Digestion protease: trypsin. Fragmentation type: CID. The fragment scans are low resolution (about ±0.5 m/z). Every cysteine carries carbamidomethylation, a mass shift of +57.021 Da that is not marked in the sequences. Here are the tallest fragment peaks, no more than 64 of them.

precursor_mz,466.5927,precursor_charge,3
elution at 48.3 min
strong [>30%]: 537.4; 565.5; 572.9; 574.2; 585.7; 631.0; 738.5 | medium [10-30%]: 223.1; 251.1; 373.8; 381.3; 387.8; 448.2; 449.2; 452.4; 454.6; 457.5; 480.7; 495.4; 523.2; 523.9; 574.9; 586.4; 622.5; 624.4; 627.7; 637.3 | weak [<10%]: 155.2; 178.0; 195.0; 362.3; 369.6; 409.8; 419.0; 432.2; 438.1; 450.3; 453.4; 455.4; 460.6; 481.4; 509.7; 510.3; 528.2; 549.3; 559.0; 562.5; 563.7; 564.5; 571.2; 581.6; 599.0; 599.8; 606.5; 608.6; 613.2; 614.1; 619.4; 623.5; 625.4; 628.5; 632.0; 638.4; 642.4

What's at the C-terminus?
The residue is lysine (K).

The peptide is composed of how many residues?
13 residues long.

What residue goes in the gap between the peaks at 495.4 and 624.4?
The gap equals 129.0 and corresponds to glutamate (E), which has a residue mass of 129.0.

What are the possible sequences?
HIELSGHEGIAVK[Label:13C(6)15N(2)] [99%]

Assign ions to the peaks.
m/z 155.2: y1 +K[Label:13C(6)15N(2)]
m/z 495.4: y5
m/z 624.4: y6 +E
m/z 381.3: y7^2+ +H
m/z 409.8: y8^2+ +G
m/z 509.7: y10^2+ +LS
m/z 631.0: y12^2+ +IE
m/z 251.1: b2 +HI
m/z 637.3: b6
m/z 387.8: b7^2+ +H
m/z 452.4: b8^2+ +E
m/z 480.7: b9^2+ +G
m/z 537.4: b10^2+ +I
m/z 572.9: b11^2+ +A
m/z 565.5: y11-18^2+
m/z 362.3: b3-18
m/z 619.4: b6-18
m/z 223.1: a2
m/z 460.6: precursor-18^3+
m/z 625.4: y6 13C
m/z 638.4: b6 13C